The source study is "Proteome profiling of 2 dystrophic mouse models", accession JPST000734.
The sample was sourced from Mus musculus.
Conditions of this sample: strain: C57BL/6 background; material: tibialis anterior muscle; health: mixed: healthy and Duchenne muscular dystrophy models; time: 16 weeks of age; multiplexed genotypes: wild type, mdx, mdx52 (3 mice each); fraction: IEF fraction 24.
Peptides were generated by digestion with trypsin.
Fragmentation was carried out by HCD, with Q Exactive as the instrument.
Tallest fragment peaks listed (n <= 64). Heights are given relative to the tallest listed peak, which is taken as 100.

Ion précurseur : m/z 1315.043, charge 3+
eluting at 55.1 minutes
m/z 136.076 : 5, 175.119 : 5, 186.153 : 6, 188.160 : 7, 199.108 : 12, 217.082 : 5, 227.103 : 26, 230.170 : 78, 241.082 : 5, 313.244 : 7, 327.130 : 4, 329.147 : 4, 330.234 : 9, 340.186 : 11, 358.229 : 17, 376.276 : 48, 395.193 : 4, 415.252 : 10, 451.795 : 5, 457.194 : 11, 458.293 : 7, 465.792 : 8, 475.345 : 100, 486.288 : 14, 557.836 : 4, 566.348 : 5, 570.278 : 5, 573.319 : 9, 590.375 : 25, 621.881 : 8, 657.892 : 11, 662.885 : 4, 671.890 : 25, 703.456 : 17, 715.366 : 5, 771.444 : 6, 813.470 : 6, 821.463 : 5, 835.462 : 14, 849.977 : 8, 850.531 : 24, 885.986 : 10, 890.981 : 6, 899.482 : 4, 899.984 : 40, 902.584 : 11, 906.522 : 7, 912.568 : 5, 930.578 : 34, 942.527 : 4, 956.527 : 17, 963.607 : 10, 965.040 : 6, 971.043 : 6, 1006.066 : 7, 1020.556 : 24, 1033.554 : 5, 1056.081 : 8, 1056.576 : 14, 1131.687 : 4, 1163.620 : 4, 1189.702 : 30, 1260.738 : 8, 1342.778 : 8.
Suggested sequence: (+229.16)-QGASK(+229.16)PSK(+100.02)PTEEIQAVDTQEAPEIFLDVK(+229.16)
Probability: 90%
Next best: none close
Formula: C166[13C]12H287N38[15N]3O58
Matched intensity: 82%
Source protein: Titin (Ttn, A2ASS6)
Position in protein: 15456-15484
Species: Mus musculus
Measured neutral mass: 3942.107 Da
Assigned peaks: 199.11: int PT, 217.08: int DT, 227.10: int PE, 230.17: tag ion, 329.15: int QEA, 330.23: a1, 340.19: int PEI, 358.23: b1, 376.28: y1, 415.25: b2, 457.19: int PTEE, 458.29: a3, 465.79: b5^2+, 475.35: y2, 486.29: b3, 557.84: b7^2+, 570.28: int PTEEI, 573.32: b4, 590.38: y3, 662.89: b8-18^2+, 671.89: b8^2+, 703.46: y4, 715.37: int PEIFLD, 835.46: b11^2+, 850.53: y5, 890.98: b12-18^2+, 899.98: b12^2+, 902.58: a5, 912.57: b5-18, 930.58: b5, 956.53: b13^2+, 963.61: y6, 1020.56: b14^2+, 1056.08: b15^2+, 1056.58: b15^2+ iso1, 1189.70: y8, 1260.74: y9, 1342.78: b8